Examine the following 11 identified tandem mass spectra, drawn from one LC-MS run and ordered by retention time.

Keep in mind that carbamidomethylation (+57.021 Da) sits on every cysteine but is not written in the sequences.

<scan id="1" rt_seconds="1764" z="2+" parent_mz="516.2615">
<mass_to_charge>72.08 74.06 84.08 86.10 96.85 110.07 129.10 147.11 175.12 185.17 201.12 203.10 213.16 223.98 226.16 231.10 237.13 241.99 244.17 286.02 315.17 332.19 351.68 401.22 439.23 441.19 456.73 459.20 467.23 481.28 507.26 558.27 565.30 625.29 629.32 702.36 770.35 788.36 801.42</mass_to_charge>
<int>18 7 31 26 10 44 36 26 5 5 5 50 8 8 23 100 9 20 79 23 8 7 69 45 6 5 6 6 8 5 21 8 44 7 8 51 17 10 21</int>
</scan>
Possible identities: {"TEVHGTYPK": "very high, 99%"}
Chemical formula: C46H70N12O15 | Monoisotopic mass: 1030.5084 Da | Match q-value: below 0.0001
Ions assigned: 72.08 [immonium V], 74.06 [a1], 84.08 [immonium K-NH3], 110.07 [immonium H], 129.10 [y1-H2O], 147.11 [y1], 203.10 [a2], 226.16 [y2-H2O], 231.10 [b2], 237.13 [internal-VH], 244.17 [y2], 351.68 [y6++], 401.22 [y7++], 439.23 [a4], 456.73 [y8-H2O++], 459.20 [internal-HGTY], 467.23 [b4], 507.26 [parent-H2O++], 565.30 [y5], 625.29 [b6], 702.36 [y6], 770.35 [b7-H2O], 788.36 [b7], 801.42 [y7]

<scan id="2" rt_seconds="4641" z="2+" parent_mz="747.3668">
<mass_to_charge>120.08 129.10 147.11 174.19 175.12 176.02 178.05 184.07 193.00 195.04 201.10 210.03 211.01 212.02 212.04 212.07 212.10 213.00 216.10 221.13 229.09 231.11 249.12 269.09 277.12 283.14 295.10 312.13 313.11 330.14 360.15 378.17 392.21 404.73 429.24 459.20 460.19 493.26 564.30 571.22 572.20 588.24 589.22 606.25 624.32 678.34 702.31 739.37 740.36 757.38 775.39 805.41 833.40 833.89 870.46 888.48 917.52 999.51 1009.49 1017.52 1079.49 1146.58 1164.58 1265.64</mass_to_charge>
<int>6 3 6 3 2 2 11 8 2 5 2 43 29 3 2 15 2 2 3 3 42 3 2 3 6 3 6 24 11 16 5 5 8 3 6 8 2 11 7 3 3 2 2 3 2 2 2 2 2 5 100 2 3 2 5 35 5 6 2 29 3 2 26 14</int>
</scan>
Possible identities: {"NNTFELPNATGSTK": "very high, 99%"}
Chemical formula: C63H100N18O24 | Monoisotopic mass: 1492.7158 Da | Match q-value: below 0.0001
Ions assigned: 120.08 [immonium F], 129.10 [y1-H2O], 147.11 [y1], 201.10 [a2], 212.07 [b2-NH3], 212.10 [internal-PN], 216.10 [internal-NT], 221.13 [internal-TF-CO], 229.09 [b2], 231.11 [internal-TF-H2O], 249.12 [internal-TF], 277.12 [internal-FE], 283.14 [internal-PNA], 312.13 [b3-H2O], 313.11 [b3-NH3], 330.14 [b3], 360.15 [internal-TFE-H2O], 378.17 [internal-TFE], 392.21 [y4], 459.20 [b4-H2O], 460.19 [b4-NH3], 493.26 [y5], 564.30 [y6], 588.24 [b5-H2O], 589.22 [b5-NH3], 606.25 [b5], 624.32 [y12-H2O++], 678.34 [y7], 702.31 [b6-NH3], 757.38 [y8-H2O], 775.39 [y8], 888.48 [y9], 999.51 [y10-H2O], 1017.52 [y10], 1146.58 [y11-H2O], 1164.58 [y11], 1265.64 [y12]

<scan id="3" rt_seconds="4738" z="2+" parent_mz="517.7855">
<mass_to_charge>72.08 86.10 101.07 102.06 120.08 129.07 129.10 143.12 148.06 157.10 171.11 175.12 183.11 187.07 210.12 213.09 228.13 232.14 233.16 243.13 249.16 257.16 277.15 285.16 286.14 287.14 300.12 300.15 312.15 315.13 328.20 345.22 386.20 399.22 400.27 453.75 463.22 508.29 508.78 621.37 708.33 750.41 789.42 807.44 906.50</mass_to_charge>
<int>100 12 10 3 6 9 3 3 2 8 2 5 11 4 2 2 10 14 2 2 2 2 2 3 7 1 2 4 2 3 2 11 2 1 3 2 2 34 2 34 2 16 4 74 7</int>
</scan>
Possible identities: {"GAVGELYIGR": "very high, 99%"}
Chemical formula: C46H75N13O14 | Monoisotopic mass: 1033.5556 Da | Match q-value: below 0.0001
Ions assigned: 72.08 [immonium V], 86.10 [immonium L/I], 101.07 [a2], 102.06 [immonium E], 129.07 [b2], 129.10 [internal-VG-CO], 143.12 [internal-AV-CO], 157.10 [internal-VG], 171.11 [internal-AV], 175.12 [y1], 187.07 [internal-GE], 210.12 [b3-H2O], 228.13 [b3], 232.14 [y2], 243.13 [internal-EL], 249.16 [internal-LY-CO], 257.16 [a4], 277.15 [internal-LY], 285.16 [b4], 286.14 [internal-VGE], 300.15 [internal-GEL], 328.20 [y3-NH3], 345.22 [y3], 399.22 [internal-VGEL], 453.75 [y8++], 463.22 [internal-GELY], 508.29 [y4], 508.78 [parent-H2O++], 621.37 [y5], 750.41 [y6], 789.42 [y7-H2O], 807.44 [y7], 906.50 [y8]

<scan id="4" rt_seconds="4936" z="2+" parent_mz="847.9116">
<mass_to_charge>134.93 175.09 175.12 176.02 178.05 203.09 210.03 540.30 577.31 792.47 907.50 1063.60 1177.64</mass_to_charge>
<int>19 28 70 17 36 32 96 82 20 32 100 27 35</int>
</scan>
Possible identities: {"AMEDANGVDLTQFKR": "high, 90%"}
Chemical formula: C71H115N21O25S | Monoisotopic mass: 1693.8094 Da | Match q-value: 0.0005
Ions assigned: 175.09 [a2], 175.12 [y1], 203.09 [b2], 792.47 [y6], 907.50 [y7], 1063.60 [y9], 1177.64 [y10]

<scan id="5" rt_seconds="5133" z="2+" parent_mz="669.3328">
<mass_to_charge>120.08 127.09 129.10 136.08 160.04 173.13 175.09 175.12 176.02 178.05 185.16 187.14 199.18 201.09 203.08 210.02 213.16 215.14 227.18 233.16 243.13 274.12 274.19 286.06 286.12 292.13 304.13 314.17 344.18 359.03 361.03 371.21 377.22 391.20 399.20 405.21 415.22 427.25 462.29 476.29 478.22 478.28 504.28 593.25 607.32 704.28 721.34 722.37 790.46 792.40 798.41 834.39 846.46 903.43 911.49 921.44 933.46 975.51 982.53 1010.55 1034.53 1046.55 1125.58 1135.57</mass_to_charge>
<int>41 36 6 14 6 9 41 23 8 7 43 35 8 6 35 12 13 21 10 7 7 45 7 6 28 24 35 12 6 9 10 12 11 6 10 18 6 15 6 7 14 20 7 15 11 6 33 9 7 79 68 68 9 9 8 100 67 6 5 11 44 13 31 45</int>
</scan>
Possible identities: {"AMTLEANEGFVR": "very high, 99%"}
Chemical formula: C57H92N16O19S | Monoisotopic mass: 1336.6445 Da | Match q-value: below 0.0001
Ions assigned: 120.08 [immonium F], 175.09 [a2], 175.12 [y1], 203.08 [b2], 274.19 [y2], 286.12 [b3-H2O], 304.13 [b3], 314.17 [internal-LEA], 344.18 [internal-TLE], 399.20 [b4-H2O], 415.22 [internal-TLEA], 478.28 [y4], 607.32 [y5], 792.40 [y7], 903.43 [y8-H2O], 921.44 [y8], 1034.53 [y9], 1135.57 [y10]

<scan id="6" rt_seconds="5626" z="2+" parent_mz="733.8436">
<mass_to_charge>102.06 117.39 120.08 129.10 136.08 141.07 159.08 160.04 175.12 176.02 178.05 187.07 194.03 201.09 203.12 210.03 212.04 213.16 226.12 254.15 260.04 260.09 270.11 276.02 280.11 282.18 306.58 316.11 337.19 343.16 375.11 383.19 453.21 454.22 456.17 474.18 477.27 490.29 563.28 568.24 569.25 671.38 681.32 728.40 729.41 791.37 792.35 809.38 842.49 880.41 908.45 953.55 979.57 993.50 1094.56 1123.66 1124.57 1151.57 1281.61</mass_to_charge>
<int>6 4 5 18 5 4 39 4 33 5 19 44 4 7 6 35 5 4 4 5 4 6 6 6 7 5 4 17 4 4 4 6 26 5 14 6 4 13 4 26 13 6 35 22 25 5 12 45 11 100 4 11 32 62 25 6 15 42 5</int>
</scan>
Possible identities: {"DAEGTLAQLDYDR": "very high, 99%"}
Chemical formula: C61H95N17O25 | Monoisotopic mass: 1465.6685 Da | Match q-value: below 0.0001
Ions assigned: 102.06 [immonium E], 136.08 [immonium Y], 159.08 [a2], 175.12 [y1], 187.07 [b2], 201.09 [internal-AE], 316.11 [b3], 453.21 [y3], 456.17 [b5-H2O], 474.18 [b5], 568.24 [y4], 569.25 [b6-H2O], 681.32 [y5], 791.37 [y6-H2O], 792.35 [y6-NH3], 809.38 [y6], 880.41 [y7], 993.50 [y8], 1094.56 [y9], 1151.57 [y10]

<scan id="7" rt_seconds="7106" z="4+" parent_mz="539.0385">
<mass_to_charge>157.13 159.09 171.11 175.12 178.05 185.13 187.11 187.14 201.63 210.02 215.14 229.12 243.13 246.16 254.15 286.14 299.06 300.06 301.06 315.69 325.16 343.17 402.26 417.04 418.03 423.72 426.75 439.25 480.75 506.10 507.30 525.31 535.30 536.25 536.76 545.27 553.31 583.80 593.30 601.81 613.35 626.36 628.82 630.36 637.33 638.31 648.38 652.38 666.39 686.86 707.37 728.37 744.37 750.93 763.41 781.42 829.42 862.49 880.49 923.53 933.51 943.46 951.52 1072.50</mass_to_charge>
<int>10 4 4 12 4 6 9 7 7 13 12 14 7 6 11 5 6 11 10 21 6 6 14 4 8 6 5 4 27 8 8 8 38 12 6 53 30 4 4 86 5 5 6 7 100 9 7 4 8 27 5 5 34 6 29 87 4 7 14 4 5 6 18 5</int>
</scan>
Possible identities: {"EGRPIIDVALENTDLDRAR": "very high, 99%"}
Chemical formula: C90H153N29O32 | Monoisotopic mass: 2152.1236 Da | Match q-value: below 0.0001
Ions assigned: 157.13 [internal-AL-CO], 171.11 [internal-VA], 175.12 [y1], 185.13 [internal-AL], 201.63 [y3++], 215.14 [internal-LE-CO], 229.12 [internal-ID], 243.13 [internal-LE], 246.16 [y2], 286.14 [internal-DVA], 315.69 [y5++], 325.16 [b3-H2O], 343.17 [b3], 402.26 [y3], 423.72 [y7++], 480.75 [y8++], 525.31 [a5], 535.30 [b5-H2O], 545.27 [y9++], 553.31 [b5], 593.30 [y10-NH3++], 601.81 [y10++], 628.82 [y11-NH3++], 637.33 [y11++], 648.38 [b6-H2O], 666.39 [b6], 686.86 [y12++], 728.37 [y6-NH3], 744.37 [y13++], 763.41 [b7-H2O], 781.42 [b7], 829.42 [y7-NH3], 880.49 [b8], 923.53 [a9], 933.51 [b9-H2O], 943.46 [y8-NH3], 951.52 [b9], 1072.50 [y9-NH3]

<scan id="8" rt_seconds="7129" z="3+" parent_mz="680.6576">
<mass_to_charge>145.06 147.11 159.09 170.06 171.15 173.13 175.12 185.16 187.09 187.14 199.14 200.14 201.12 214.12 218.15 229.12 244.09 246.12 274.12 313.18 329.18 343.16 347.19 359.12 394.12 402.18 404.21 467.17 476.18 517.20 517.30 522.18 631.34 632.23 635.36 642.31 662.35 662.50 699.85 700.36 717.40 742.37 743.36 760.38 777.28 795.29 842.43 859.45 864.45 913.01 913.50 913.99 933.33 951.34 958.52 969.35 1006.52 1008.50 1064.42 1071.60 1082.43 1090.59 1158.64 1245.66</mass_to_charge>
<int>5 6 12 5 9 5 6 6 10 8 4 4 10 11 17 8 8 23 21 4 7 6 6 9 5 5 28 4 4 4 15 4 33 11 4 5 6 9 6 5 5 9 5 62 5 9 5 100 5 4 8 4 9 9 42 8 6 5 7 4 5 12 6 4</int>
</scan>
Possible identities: {"SWQDDYSSLVVENLGEAK": "very high, 99%"}
Chemical formula: C89H134N22O33 | Monoisotopic mass: 2038.9484 Da | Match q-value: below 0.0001
Ions assigned: 147.11 [y1], 159.09 [immonium W], 171.15 [internal-VV-CO], 199.14 [internal-VV], 200.14 [y2-H2O], 201.12 [y2-NH3], 218.15 [y2], 229.12 [internal-VE], 244.09 [internal-QD], 246.12 [a2], 274.12 [b2], 329.18 [y3-H2O], 343.16 [internal-VEN], 347.19 [y3], 359.12 [internal-QDD], 394.12 [internal-DDY], 402.18 [b3], 404.21 [y4], 517.20 [b4], 517.30 [y5], 522.18 [internal-QDDY], 631.34 [y6], 632.23 [b5], 742.37 [y7-H2O], 760.38 [y7], 777.28 [b6-H2O], 795.29 [b6], 859.45 [y8], 951.34 [b8-H2O], 958.52 [y9], 969.35 [b8], 1064.42 [b9-H2O], 1071.60 [y10], 1082.43 [b9], 1158.64 [y11], 1245.66 [y12]

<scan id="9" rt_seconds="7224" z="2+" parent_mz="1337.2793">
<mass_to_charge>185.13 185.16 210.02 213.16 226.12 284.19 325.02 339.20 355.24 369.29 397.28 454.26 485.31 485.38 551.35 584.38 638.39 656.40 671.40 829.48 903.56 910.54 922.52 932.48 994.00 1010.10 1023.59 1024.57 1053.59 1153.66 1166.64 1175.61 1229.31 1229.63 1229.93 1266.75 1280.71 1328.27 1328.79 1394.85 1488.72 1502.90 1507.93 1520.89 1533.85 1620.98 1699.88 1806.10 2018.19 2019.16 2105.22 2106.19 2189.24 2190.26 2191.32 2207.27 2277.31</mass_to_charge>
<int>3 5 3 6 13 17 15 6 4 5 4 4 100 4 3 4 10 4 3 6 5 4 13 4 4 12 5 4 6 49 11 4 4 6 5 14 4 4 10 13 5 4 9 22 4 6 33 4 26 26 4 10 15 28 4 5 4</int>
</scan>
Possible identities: {"LAVLATSPDANIIKLPNISASVPQLK": "very high, 99%"}
Chemical formula: C121H209N31O36 | Monoisotopic mass: 2672.5477 Da | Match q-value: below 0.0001
Ions assigned: 185.13 [b2], 185.16 [internal-VL-CO], 213.16 [internal-VL], 226.12 [internal-PQ], 284.19 [b3], 339.20 [internal-PQL], 355.24 [internal-AVLA], 369.29 [a4], 397.28 [b4], 485.31 [y4], 551.35 [b6-H2O], 584.38 [y5], 638.39 [b7-H2O], 656.40 [b7], 671.40 [y6], 829.48 [y8], 903.56 [y17++], 1153.66 [y11], 1166.64 [b12], 1266.75 [y12], 1280.71 [y25++], 1328.27 [parent-H2O++], 1328.79 [parent-NH3++], 1394.85 [y13], 1502.90 [b15-H2O], 1507.93 [y14], 1520.89 [b15], 1620.98 [y15], 1806.10 [y17], 2018.19 [y19], 2105.22 [y20], 2189.24 [b22], 2190.26 [b22 isotope], 2277.31 [y22]

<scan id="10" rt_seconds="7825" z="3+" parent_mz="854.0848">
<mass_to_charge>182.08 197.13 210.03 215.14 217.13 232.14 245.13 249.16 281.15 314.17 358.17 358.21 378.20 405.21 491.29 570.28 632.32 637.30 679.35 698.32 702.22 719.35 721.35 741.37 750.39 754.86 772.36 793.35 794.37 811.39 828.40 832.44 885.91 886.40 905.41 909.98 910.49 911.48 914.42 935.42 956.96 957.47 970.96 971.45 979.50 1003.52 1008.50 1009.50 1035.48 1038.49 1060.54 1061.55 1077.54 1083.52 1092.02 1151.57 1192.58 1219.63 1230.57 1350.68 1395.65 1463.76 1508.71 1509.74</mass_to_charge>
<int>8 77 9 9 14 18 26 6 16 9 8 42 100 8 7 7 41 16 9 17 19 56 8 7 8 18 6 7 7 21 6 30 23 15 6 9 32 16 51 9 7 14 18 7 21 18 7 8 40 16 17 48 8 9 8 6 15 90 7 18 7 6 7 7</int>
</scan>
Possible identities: {"AVQCHNKAELDELFDGIELPVY": "very high, 99%"}
Chemical formula: C114H174N28O37S | Monoisotopic mass: 2559.2315 Da | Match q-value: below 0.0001
Ions assigned: 182.08 [y1], 281.15 [y2], 314.17 [internal-AEL], 378.20 [y3], 491.29 [y4], 698.32 [b12++], 754.86 [b13++], 828.40 [b14++], 885.91 [b15++], 905.41 [b16-H2O++], 914.42 [b16++], 970.96 [b17++], 1035.48 [b18++], 1038.49 [b9], 1083.52 [b19-NH3++], 1092.02 [b19++], 1151.57 [b10], 1395.65 [b12], 1508.71 [b13]

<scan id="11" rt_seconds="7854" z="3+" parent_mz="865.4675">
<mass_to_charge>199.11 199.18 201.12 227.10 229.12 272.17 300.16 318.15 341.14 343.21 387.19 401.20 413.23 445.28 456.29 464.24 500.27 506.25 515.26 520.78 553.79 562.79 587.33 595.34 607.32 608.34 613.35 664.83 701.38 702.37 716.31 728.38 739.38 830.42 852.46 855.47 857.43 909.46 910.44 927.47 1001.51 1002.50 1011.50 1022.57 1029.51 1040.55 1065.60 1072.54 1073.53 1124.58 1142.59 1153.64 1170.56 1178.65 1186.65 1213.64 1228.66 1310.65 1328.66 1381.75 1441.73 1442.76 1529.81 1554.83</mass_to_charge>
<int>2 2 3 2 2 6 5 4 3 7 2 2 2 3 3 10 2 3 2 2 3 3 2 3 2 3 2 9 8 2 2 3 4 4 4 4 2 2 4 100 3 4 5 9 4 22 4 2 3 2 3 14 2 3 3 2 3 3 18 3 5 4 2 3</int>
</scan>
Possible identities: {"EEKLLDEATLADILLPENMIAPR": "very high, 99%"}
Chemical formula: C114H192N28O38S | Monoisotopic mass: 2593.3673 Da | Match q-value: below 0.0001
Ions assigned: 199.11 [internal-PE-CO], 201.12 [internal-LD-CO], 227.10 [internal-PE], 229.12 [internal-LD], 272.17 [y2], 300.16 [internal-LAD], 341.14 [internal-PEN], 343.21 [y3], 387.19 [b3], 401.20 [internal-TLAD], 456.29 [y4], 464.24 [y8++], 500.27 [b4], 506.25 [b9-H2O++], 515.26 [b9++], 520.78 [y9++], 562.79 [b10-H2O++], 587.33 [y5], 595.34 [b5-H2O], 607.32 [b11++], 613.35 [b5], 664.83 [b12++], 701.38 [y6], 728.38 [b6], 830.42 [y7], 857.43 [b7], 909.46 [y8-H2O], 910.44 [b8-H2O], 927.47 [y8], 1011.50 [b9-H2O], 1029.51 [b9], 1040.55 [y9], 1124.58 [b10-H2O], 1142.59 [b10], 1153.64 [y10], 1213.64 [b11], 1310.65 [b12-H2O], 1328.66 [b12], 1381.75 [y12], 1441.73 [b13], 1554.83 [b14]

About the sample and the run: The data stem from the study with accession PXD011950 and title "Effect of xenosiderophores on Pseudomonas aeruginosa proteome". The sample derives from Pseudomonas aeruginosa PAO1. Cells lysed by sonication; protein precipitated with ammonium acetate in methanol, reduced, alkylated and digested with trypsin; nanoLC-MS/MS on an EASY-nLC 1000 with a Q Exactive Plus, label-free shotgun proteomics. The peptides come from proteins digested with trypsin.